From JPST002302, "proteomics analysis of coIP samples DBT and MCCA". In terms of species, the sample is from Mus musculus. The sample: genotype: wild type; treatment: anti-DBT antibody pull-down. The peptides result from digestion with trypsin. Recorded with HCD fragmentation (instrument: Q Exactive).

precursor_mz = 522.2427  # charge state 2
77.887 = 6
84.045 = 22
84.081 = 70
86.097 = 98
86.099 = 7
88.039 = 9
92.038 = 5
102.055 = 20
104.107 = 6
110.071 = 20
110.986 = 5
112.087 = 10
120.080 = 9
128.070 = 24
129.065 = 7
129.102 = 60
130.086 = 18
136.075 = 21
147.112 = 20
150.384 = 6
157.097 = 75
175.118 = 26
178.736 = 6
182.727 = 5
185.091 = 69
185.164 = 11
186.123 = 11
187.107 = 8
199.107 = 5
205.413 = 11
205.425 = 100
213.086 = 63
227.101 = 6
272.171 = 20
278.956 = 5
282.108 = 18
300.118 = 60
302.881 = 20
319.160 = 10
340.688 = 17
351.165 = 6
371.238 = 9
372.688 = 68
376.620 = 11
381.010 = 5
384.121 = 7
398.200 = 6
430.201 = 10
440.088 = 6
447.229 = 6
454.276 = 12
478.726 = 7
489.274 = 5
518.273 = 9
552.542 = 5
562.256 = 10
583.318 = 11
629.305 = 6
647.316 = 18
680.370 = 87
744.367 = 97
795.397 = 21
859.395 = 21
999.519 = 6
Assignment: SPDPEM[Oxidation]VPR, 0.99
Molecular formula: C43H70N12O16S | Mass error: -4.3 ppm | Explained intensity: 51% | Bonds covered: 8 of 8 | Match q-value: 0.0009 | Species: Mus musculus | Measured neutral mass: 1042.471 Da | Order not shown by the fragments: none
Annotation: 84.045 [imm E-H2O], 88.039 [imm D], 102.055 [imm E], 112.087 [imm R-NH3], 157.097 [a(2)], 175.118 [y(1)], 185.091 [b(2)], 272.171 [y(2)], 282.108 [b(3)-H2O], 300.118 [b(3)], 340.688 [y(6)-CH4SO(2+)], 371.238 [y(3)], 372.688 [y(6)(2+)], 398.200 [y(7)-CH4SO(2+)], 430.201 [y(7)(2+)], 454.276 [y(4)-CH4SO], 478.726 [y(8)(2+)], 518.273 [y(4)], 583.318 [y(5)-CH4SO], 629.305 [y(5)-H2O], 647.316 [y(5)], 680.370 [y(6)-CH4SO], 744.367 [y(6)], 795.397 [y(7)-CH4SO], 859.395 [y(7)]